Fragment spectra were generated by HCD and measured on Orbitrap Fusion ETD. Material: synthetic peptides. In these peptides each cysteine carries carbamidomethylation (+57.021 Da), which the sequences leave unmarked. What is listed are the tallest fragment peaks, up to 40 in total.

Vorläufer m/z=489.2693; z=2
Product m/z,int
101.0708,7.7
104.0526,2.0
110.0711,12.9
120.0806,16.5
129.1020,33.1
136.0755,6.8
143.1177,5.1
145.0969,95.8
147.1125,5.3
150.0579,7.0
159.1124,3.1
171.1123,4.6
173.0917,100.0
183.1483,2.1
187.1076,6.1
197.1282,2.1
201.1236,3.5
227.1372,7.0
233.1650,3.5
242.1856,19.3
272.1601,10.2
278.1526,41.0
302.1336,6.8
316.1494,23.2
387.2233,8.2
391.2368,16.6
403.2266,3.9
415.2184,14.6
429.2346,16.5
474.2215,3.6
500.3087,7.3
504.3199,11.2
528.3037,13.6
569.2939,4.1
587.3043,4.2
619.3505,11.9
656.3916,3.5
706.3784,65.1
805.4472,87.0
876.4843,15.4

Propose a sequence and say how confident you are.
TAVSDILKM
Match probability: 99%

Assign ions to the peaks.
173.0917 [b2]; 145.0969 [a2]; 805.4472 [y7]; 706.3784 [y6]; 278.1526 [y2]; 316.1494 [internal SDI]; 242.1856 [internal LK]; 391.2368 [y3]; 429.2346 [internal SDIL]; 876.4843 [y8]; 415.2184 [internal VSDI]; 619.3505 [y5]; 504.3199 [y4]; 272.1601 [b3]; 150.0579 [y1]; 302.1336 [internal VSD]; 187.1076 [internal VS]; 143.1177 [internal AV-CO]; 171.1123 [internal AV]; 587.3043 [b6]; 569.2939 [b6-H2O]; 403.2266 [y7++]; 474.2215 [b5]; 159.1124 [internal VS-CO]; 104.0526 [imm(M)]

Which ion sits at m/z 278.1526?
m/z 278.1526 corresponds to y2, i.e. the last 2 residues (KM), charge 1+.